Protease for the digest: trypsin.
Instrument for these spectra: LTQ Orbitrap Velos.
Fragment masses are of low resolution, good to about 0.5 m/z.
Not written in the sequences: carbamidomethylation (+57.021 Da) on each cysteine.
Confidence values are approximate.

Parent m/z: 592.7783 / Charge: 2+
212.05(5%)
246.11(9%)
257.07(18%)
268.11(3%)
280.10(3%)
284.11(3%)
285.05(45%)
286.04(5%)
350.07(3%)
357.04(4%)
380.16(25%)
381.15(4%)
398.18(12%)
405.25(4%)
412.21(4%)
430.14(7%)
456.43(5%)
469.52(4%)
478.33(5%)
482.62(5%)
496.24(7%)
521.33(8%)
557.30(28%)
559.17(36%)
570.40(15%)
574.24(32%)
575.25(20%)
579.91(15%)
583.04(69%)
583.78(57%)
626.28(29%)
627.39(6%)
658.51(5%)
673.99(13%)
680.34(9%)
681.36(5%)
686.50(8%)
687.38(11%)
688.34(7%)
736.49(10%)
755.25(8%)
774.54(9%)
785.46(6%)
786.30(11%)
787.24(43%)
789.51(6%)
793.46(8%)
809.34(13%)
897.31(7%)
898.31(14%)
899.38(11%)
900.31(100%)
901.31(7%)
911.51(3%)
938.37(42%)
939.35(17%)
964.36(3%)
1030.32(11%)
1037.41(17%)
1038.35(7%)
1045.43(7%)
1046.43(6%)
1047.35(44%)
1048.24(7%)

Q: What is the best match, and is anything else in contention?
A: HFILDECDK[Label:13C(6)15N(2)]
Confidence in the match: firm

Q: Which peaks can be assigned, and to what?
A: [(257.07, "a2"), (280.10, "y4^2+"), (285.05, "b2"), (380.16, "b3-H2O"), (398.18, "b3"), (430.14, "y3"), (559.17, "y4"), (583.78, "parent-H2O^2+"), (626.28, "b5"), (627.39, "b5 M+1"), (755.25, "b6"), (787.24, "y6"), (897.31, "b7-H2O"), (900.31, "y7"), (901.31, "y7 M+1"), (1030.32, "b8"), (1047.35, "y8"), (1048.24, "y8 M+1")]

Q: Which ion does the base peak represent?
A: The m/z 900.31 peak is y7, meaning the last 7 residues (ILDECDK), charge 1+.

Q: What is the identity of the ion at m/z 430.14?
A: Peak at m/z 430.14, assigned y3: the last 3 residues (CDK), charge 1+.